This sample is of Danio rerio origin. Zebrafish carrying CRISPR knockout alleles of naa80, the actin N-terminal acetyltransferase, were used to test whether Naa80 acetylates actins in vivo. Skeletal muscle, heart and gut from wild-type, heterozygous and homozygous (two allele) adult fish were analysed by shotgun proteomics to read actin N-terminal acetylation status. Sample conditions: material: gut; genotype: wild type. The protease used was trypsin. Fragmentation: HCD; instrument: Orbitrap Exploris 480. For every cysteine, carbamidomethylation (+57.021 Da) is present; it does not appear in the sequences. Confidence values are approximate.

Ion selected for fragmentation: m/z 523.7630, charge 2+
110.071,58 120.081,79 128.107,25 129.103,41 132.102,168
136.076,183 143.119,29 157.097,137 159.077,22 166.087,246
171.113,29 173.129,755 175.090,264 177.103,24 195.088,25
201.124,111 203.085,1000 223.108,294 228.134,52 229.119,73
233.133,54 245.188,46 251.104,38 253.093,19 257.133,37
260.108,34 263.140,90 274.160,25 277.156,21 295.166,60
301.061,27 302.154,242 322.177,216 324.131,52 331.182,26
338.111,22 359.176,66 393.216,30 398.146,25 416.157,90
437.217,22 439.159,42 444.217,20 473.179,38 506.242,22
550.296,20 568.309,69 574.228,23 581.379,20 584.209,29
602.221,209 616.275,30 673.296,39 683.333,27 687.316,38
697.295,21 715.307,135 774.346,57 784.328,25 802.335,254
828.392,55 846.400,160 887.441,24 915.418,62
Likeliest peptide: SIYDHGELL
Probability correct: 0.99
Molecular formula: C47H71N11O16
Calculated mass: 1045.5080 Da
Error: +3.3 ppm
Protein match: N-acetyltaurine hydrolase (pter, Q0P3Z2)
Residues: 234-242
Protein's organism: Danio rerio
Identified fragments: 132.102 y(1)+ +L, 245.188 y(2)+ +L, 568.309 y(5)+ +HGE, 683.333 y(6)+ +D, 846.400 y(7)+ +Y, 201.124 b(2)+ +SI, 616.275 b(5)+ +YDH, 673.296 b(6)+ +G, 802.335 b(7)+ +E, 915.418 b(8)+ +L, 550.296 y(5)-H2O+, 828.392 y(7)-H2O+, 784.328 b(7)-H2O+, 173.129 a(2)+, 774.346 a(7)+, 324.131 int HGE, 416.157 int YDH, 437.217 int HGEL, 439.159 int DHGE, 473.179 int YDHG, 110.071 Imm-H, 136.076 Imm-Y